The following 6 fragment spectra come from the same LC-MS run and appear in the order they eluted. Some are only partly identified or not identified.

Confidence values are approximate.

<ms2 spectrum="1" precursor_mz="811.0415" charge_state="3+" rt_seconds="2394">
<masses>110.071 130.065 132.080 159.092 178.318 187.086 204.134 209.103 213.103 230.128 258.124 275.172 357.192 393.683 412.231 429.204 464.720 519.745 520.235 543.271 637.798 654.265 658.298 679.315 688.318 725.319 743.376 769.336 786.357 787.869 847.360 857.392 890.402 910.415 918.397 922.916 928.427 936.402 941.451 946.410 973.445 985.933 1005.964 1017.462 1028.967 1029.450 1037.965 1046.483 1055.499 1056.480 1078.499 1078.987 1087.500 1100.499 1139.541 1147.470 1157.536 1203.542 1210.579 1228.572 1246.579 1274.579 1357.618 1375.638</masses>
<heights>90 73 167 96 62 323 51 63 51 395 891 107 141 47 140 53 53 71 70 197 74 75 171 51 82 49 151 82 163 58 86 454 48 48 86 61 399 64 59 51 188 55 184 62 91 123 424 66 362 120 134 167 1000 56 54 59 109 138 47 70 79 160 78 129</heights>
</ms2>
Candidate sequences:
1. AWVETRPM(ox)SEATQAAQDMHAGK: very high
Monoisotopic mass: 2430.1056 Da; Residues the ladder does not order: A1-W2, P7-S9, G21-K22
Peak identities: 1087.500 -> y20^2+, 258.124 -> b2, 857.392 -> y8, 1037.965 -> y19^2+, 928.427 -> y9, 230.128 -> a2, 1055.499 -> y20-CH4SO^2+, 543.271 -> y5, 973.445 -> y18^2+, 1005.964 -> y19-CH4SO^2+, 658.298 -> y6, 1078.987 -> b19^2+, 786.357 -> y7, 1274.579 -> b11, 743.376 -> b6, 357.192 -> b3, 412.231 -> y4, 1203.542 -> b10, 1078.499 -> y20-H2O^2+, 1375.638 -> b12, 1029.450 -> y19-NH3^2+, 1056.480 -> y10, 1157.536 -> y11, 275.172 -> y3, 159.092 -> imm W, 1028.967 -> y19-H2O^2+, 110.071 -> imm H, 769.336 -> y7-NH3, 688.318 -> b12^2+, 1357.618 -> y13, 637.798 -> b11^2+, 519.745 -> y10-H2O^2+, 1228.572 -> y12, 520.235 -> y10-NH3^2+, 209.103 -> int(HA), 922.916 -> y17^2+, 941.451 -> y18-CH4SO^2+, 787.869 -> b14^2+, 1139.541 -> b10-CH4SO, 464.720 -> y9^2+, 429.204 -> y8^2+, 204.134 -> y2, 679.315 -> y13^2+, 910.415 -> y9-H2O, 393.683 -> y7^2+, 1210.579 -> b11-CH4SO

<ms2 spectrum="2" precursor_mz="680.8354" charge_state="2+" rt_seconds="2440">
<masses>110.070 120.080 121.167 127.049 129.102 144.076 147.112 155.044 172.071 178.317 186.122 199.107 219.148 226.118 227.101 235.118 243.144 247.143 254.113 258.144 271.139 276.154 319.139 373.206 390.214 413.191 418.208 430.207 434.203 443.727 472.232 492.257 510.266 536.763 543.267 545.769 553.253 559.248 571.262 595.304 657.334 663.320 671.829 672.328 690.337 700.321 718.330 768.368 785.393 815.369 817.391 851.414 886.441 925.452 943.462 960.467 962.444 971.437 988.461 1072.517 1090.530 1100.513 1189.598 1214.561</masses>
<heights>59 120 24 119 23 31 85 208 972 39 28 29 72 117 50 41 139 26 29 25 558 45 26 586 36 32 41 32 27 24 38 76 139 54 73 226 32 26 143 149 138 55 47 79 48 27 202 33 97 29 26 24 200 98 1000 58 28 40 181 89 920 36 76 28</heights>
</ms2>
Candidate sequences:
1. GNVFGTQFHPEK: very high
Monoisotopic mass: 1359.6571 Da; Residues the ladder does not order: G1-N2
Peak identities: 943.462 -> y8, 172.071 -> b2, 1090.530 -> y9, 373.206 -> y3, 271.139 -> b3, 545.769 -> y9^2+, 155.044 -> b2-NH3, 886.441 -> y7, 988.461 -> b9, 595.304 -> y10^2+, 243.144 -> a3, 510.266 -> y4, 657.334 -> y5, 120.080 -> imm F, 925.452 -> y8-H2O, 785.393 -> y6, 1072.517 -> y9-H2O, 147.112 -> y1, 672.328 -> prec-NH3^2+, 1189.598 -> y10, 492.257 -> y4-H2O, 543.267 -> b10^2+, 219.148 -> int(VF-CO), 110.070 -> imm H, 960.467 -> a9, 536.763 -> y9-H2O^2+, 227.101 -> int(PE), 671.829 -> prec-H2O^2+, 276.154 -> y2, 418.208 -> b4, 235.118 -> int(HP), 971.437 -> b9-NH3, 472.232 -> y8^2+, 390.214 -> a4, 768.368 -> y6-NH3, 413.191 -> int(QFH), 144.076 -> a2, 199.107 -> int(PE-CO), 254.113 -> b3-NH3, 1214.561 -> b11, 434.203 -> int(FGTQ), 559.248 -> b6-NH3, 247.143 -> int(VF), 258.144 -> y2-H2O, 443.727 -> y7^2+, 129.102 -> y1-H2O

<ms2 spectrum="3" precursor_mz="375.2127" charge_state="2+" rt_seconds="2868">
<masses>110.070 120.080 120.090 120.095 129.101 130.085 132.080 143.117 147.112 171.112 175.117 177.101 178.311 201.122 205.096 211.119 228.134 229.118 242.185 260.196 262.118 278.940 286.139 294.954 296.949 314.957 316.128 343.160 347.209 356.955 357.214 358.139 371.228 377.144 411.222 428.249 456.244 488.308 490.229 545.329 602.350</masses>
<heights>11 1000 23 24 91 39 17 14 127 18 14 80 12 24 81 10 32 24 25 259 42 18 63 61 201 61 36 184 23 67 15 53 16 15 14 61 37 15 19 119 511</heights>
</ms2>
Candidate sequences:
1. FGGLDIK: moderate
Peak identities: 120.080 -> imm F, 602.350 -> y6, 260.196 -> y2, 343.160 -> int(GGLD), 147.112 -> y1, 545.329 -> y5, 129.101 -> y1-H2O, 205.096 -> b2, 177.101 -> a2, 286.139 -> int(GLD), 262.118 -> b3, 130.085 -> y1-NH3, 228.134 -> int(GGL), 242.185 -> y2-H2O, 201.122 -> int(LD-CO), 229.118 -> int(LD), 490.229 -> b5, 171.112 -> int(GL), 357.214 -> y3-H2O, 488.308 -> y4, 143.117 -> int(GL-CO)

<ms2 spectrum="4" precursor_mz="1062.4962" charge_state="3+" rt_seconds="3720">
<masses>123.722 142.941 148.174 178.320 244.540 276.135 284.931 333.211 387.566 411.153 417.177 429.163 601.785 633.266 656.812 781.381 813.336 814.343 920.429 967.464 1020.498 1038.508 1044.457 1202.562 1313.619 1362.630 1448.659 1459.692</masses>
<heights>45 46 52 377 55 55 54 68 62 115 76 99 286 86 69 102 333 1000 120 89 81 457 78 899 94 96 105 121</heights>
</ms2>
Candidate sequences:
1. EPVAPEATTAAPDESLFEQPGQGQDESASVK: low
Peak identities: 1202.562 -> y12, 1038.508 -> b11, 601.785 -> y12^2+, 920.429 -> y9, 1448.659 -> b15-H2O, 429.163 -> int(PDES), 967.464 -> b10, 1020.498 -> b11-H2O, 656.812 -> y13-H2O^2+, 333.211 -> y3

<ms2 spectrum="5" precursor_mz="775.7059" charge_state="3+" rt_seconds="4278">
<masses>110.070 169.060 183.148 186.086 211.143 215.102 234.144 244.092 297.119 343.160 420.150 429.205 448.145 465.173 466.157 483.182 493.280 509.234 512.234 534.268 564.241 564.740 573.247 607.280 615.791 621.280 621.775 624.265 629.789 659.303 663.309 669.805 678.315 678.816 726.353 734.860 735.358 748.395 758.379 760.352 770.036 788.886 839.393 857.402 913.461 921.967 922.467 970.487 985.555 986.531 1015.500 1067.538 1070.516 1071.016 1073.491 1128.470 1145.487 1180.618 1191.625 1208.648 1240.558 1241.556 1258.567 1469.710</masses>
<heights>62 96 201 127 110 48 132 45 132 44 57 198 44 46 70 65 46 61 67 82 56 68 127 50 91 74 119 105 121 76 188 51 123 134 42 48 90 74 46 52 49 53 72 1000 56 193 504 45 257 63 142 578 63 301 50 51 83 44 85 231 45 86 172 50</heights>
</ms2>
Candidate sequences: no confident match

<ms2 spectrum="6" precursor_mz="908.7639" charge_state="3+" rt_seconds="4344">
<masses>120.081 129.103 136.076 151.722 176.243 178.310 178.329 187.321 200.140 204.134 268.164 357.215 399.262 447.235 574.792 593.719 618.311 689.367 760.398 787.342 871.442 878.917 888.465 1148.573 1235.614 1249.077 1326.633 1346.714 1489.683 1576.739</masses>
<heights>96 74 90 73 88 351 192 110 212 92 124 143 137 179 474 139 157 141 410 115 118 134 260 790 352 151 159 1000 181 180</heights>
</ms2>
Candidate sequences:
1. NILENHGWFSQYSPYQAEISQGR: high
Monoisotopic mass: 2723.2728 Da; Residues the ladder does not order: N1-I2, L3-Q11, P14-Y15, E18-I19, S20-R23
Peak identities: 1148.573 -> y10, 574.792 -> y10^2+, 760.398 -> y7, 1235.614 -> y11, 888.465 -> y8, 200.140 -> a2, 1489.683 -> b12, 1576.739 -> b13, 447.235 -> y4, 1326.633 -> b11, 618.311 -> y11^2+, 1249.077 -> y21^2+, 689.367 -> y6, 871.442 -> y8-NH3, 120.081 -> imm F, 136.076 -> imm Y

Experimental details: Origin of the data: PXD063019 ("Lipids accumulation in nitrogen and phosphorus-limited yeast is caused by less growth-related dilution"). Species listed for the study: Yarrowia lipolytica and Rhodotorula toruloides. Experimental condition: strain: IFO0880; material: cells; method: label-free data-dependent acquisition, Orbitrap Fusion Lumos. Enzyme: trypsin. Precursor fragmentation: HCD.